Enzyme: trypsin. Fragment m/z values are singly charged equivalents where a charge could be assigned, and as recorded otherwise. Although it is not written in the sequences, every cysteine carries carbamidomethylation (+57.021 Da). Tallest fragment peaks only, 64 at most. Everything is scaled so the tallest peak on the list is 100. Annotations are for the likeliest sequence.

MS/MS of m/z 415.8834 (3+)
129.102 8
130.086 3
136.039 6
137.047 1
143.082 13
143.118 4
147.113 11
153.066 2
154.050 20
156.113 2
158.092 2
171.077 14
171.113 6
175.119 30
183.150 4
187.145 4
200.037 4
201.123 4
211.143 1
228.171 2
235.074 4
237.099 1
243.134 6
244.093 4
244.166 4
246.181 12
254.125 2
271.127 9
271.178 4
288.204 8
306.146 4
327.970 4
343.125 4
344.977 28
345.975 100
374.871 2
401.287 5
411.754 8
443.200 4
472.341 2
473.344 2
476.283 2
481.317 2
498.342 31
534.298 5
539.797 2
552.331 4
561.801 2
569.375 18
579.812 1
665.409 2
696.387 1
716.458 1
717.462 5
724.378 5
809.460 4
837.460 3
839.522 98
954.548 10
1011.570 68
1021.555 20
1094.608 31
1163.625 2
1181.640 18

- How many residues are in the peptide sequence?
  It has 11 residues.

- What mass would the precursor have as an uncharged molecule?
  1244.628 Da; that is (m/z − 1.00728) times 3.

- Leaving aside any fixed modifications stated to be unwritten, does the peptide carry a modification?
  Yes. Mods: oxidation on M2.

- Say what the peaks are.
  y(1)-NH3 at 158.092; b(2)-CH4SO at 171.077; y(1) at 175.119; internal PI-CO at 183.150; internal PI at 211.143; b(2) at 235.074; y(2)-NH3 at 271.178; y(2) at 288.204; b(4)-CH4SO at 343.125; y(3) at 401.287; y(7)-NH3++ at 411.754; internal GDNR at 443.200; y(4)-NH3 at 481.317; y(4) at 498.342; y(5) at 569.375; y(10)++ at 579.812; y(7) at 839.522; y(8) at 954.548; y(9) at 1011.570; y(10)-CH4SO at 1094.608

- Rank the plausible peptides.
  {"SM(ox)GDNRAPILR": 0.99}

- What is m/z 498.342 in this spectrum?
  The signal at m/z 498.342 is annotated y(4): the last 4 residues (PILR), charge 1+.

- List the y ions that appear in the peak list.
  y1, y2, y3, y4, y5, y7, y8, y9 and y10.

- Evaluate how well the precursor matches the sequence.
  The computed m/z is 415.8838; the error is therefore -0.9 ppm.

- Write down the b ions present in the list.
  b2.